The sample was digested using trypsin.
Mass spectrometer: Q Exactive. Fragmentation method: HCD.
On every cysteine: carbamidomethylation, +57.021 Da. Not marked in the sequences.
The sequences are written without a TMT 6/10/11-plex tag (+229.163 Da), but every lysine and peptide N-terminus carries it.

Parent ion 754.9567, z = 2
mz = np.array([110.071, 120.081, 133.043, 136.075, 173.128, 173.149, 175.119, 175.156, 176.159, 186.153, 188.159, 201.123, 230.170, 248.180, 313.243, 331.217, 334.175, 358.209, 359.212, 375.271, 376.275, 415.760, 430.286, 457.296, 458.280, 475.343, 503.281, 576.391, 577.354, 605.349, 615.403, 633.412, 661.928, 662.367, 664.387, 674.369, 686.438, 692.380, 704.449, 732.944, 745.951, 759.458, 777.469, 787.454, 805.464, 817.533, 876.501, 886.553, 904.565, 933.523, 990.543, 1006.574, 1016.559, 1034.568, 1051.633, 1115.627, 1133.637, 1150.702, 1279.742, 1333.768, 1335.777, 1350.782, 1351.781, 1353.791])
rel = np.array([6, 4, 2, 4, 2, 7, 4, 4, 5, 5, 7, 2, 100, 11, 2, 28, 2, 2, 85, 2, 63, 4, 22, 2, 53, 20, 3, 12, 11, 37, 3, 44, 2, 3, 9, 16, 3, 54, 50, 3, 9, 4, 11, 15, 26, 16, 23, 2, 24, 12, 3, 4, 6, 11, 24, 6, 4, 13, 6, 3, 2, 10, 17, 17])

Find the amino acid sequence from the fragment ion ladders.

From precursor m/z 754.9567 and charge 2+, the neutral mass comes to 1507.899 Da.

y ladder from the C-terminus, baseline water + proton = 19.018:
y1 376.275: +357.257 = K(+229.16)
y2 475.343: +99.068 = V
y3 576.391: +101.048 = T
y4 633.412: +57.021 = G
y5 704.449: +71.037 = A
y6 817.533: +113.084 = L/I
y7 904.565: +87.032 = S
y8 1051.633: +147.068 = F
y9 1150.702: +99.069 = V
Subtract the last y ion from the whole peptide (MH+): 358.20 = E with the terminal +229.16

We read the b series from the N-terminus, starting from a proton (1.007):
b1 359.212: +358.205 = E with the terminal +229.16
b2 458.280: +99.068 = V
b3 605.349: +147.069 = F
b4 692.380: +87.031 = S
b5 805.464: +113.084 = L/I
b6 876.501: +71.037 = A
b7 933.523: +57.022 = G
b8 1034.568: +101.045 = T
b9 1133.637: +99.069 = V
The gap from the last b ion to the whole peptide (MH+, less water) is 357.26, which corresponds to K(+229.16)

Peptide: EVFSIAGTVK | calculated mass: 1507.902 Da. The ladders do not distinguish L from I.

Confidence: 0.99
Labelled peaks: {"376.275": "y1", "475.343": "y2", "576.391": "y3", "633.412": "y4", "704.449": "y5", "817.533": "y6", "904.565": "y7", "1051.633": "y8", "1150.702": "y9", "359.212": "b1", "458.280": "b2", "605.349": "b3", "692.380": "b4", "805.464": "b5", "876.501": "b6", "933.523": "b7", "1034.568": "b8", "1133.637": "b9", "615.403": "y4-H2O", "686.438": "y5-H2O", "886.553": "y7-H2O", "674.369": "b4-H2O", "787.454": "b5-H2O", "1016.559": "b8-H2O", "1115.627": "b9-H2O", "331.217": "a1", "430.286": "a2", "577.354": "a3", "664.387": "a4", "777.469": "a5", "1006.574": "a8", "745.951": "precursor-H2O^2", "173.128": "int(SI-CO)", "201.123": "int(SI)", "334.175": "int(VFS)", "120.081": "immonium F", "230.170": "tag ion"}